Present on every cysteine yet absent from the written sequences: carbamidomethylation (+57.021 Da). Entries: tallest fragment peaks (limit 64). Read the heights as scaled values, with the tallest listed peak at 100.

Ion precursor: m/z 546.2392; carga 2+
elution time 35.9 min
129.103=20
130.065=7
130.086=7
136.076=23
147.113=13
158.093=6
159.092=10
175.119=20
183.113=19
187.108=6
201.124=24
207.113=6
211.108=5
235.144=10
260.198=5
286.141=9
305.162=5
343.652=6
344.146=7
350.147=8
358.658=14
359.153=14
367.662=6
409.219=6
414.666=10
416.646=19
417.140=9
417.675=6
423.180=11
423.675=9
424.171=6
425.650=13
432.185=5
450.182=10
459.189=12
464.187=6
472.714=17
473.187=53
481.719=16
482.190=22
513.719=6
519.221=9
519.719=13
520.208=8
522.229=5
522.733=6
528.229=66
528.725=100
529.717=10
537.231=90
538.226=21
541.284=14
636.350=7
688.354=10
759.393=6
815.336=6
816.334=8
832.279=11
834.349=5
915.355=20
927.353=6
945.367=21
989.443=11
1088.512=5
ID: EVESWYLK + a calcium ion in place of two protons (+37.947 Da) (site open), 90%
Species: Homo sapiens
Neutral mass: 1090.464 Da
What each peak is:
ion	m/z
p-H2O^2	537.231
a2	201.124
immonium Y	136.076
b7	945.367
y1-H2O	129.103
y7-H2O^2	472.714
y7^2	481.719
y1	147.113
b6	832.279
y6-H2O^2	423.180
immonium W	159.092
y6-NH3^2	423.675
y1-NH3	130.086
b7-H2O	927.353
b2-H2O	211.108
y6^2	432.185
y2	260.198

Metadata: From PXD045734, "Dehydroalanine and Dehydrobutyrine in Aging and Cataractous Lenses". The sample under study is from Homo sapiens. Digestion enzyme: trypsin. The fragmentation method was HCD, and the measurements were made on Q Exactive.